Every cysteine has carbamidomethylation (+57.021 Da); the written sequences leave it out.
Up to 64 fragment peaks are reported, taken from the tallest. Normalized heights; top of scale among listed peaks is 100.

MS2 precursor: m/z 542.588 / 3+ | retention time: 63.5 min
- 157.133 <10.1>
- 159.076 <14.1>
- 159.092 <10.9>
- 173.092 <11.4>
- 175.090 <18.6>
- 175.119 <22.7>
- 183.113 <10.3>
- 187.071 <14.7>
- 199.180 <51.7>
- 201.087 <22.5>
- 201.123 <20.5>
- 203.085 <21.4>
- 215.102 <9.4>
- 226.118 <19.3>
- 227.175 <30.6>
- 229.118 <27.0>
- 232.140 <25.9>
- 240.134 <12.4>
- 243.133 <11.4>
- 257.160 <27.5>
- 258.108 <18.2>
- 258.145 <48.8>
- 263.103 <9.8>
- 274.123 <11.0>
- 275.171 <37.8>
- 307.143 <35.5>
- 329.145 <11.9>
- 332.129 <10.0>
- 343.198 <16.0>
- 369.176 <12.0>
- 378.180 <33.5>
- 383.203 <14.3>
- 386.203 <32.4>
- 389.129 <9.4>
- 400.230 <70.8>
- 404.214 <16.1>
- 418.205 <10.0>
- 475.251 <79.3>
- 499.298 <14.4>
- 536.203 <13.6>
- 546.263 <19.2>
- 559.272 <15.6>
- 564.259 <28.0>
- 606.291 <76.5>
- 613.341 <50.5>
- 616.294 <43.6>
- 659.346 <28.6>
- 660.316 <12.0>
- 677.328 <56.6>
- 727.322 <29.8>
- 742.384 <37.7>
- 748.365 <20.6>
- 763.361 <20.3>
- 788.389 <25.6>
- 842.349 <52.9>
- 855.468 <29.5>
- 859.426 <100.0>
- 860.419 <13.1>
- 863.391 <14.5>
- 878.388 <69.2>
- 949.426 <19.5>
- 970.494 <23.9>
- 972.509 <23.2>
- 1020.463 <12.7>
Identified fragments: y2 275.171 | y3 404.214 | y4 475.251 | y5 606.291 | y6 677.328 | y7 748.365 | y8 863.391 | b3 343.198 | b5 559.272 | b6 616.294 | b7 763.361 | b8 878.388 | b9 949.426 | b10 1020.463 | y2-18 257.160 | y2-17 258.145 | y3-18 386.203 | internal DAA 258.108 | internal AAM 274.123 | internal AEQ 329.145 | internal MAE 332.129 | internal DTDG 389.129
Ranking:
1. KVDTDGFDAAMAEQK: 99%
Modifications: none
Elemental formula: C68H108N18O26S
Bonds covered: 10 of 14
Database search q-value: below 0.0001
Precursor neutral mass: 1624.742 Da
Order taken from the database: K1-D3, T4-D5, Q14-K15
Probable second peptide in the scan: GSVDYWACK (2+), giving y2 307.143 | y3 378.180 | y4 564.259 | y5 727.322 | y6 842.349

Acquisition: Species in the dataset: Alteromonas macleodii and Ruegeria pomeroyi DSS-3. Sample conditions: strain: DSS-3; material: cells; medium: glucose + acetate. Digestion enzyme: trypsin. The instrument was Orbitrap Fusion.